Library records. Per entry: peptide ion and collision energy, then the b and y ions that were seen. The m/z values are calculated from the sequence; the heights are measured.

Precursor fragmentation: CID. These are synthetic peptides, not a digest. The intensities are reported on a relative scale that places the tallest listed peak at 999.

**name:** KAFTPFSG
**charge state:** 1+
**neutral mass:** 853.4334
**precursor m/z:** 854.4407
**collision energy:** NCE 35
310.140; 39 y(3)
347.208; 53 b(3)
407.193; 657 y(4)
448.255; 999 b(4)
508.240; 473 y(5)
545.308; 66 b(5)
655.309; 145 y(6)
692.377; 368 b(6)
726.346; 250 y(7)
779.409; 605 b(7)

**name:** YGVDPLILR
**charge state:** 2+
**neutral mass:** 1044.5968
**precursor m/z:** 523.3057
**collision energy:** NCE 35
175.119; 30 y(1)
221.092; 200 b(2)
288.203; 180 y(2)
306.216; 110 y(5)++
320.160; 120 b(3)
363.729; 10 y(6)++
401.287; 60 y(3)
413.263; 40 y(7)++
435.187; 500 b(4)
514.371; 90 y(4)
532.240; 40 b(5)
611.424; 999 y(5)
645.324; 40 b(6)
726.451; 649 y(6)
758.408; 120 b(7)
825.519; 200 y(7)
871.492; 30 b(8)
882.541; 130 y(8)

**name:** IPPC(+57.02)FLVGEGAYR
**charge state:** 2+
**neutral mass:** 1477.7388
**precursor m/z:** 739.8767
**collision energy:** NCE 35
466.241; 30 y(4)
595.283; 10 y(5)
615.296; 20 b(5)
634.808; 230 y(11)++
652.305; 90 y(6)
683.335; 999 y(12)++
728.380; 20 b(6)
751.373; 40 y(7)
827.448; 60 b(7)
864.457; 30 y(8)
1011.526; 30 y(9)
1013.512; 20 b(9)
1171.556; 10 y(10)
1268.609; 280 y(11)